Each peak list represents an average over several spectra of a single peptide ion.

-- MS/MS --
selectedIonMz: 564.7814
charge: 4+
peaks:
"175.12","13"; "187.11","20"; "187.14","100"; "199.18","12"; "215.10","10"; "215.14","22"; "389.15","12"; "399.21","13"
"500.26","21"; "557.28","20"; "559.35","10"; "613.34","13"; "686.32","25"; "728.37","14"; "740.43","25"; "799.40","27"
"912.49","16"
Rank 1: RNQTLDEC(cam)LDVIIESAHSR
Probability: 99%
Alternative assignments: none
Chemical formula: C92H154N30O34S
Calculated mass: 2255.0964 Da
Share of listed intensity explained: 87%
Cleavages seen: 9 of 18
Taxon: Escherichia coli
Residues whose order the peaks leave open: R1-Q3, E7-V11, S15-S18
Interpreted peaks:
175.12 y1
187.11 int(DV-CO)
187.14 int(TL-CO)
215.10 int(DV)
215.14 int(TL)
389.15 int(C(cam)LD)
399.21 b3
500.26 b4
557.28 y5
613.34 b5
686.32 y6
728.37 b6
799.40 y7
912.49 y8

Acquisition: The sample analysed here came from Escherichia coli. How were the ions fragmented? By HCD.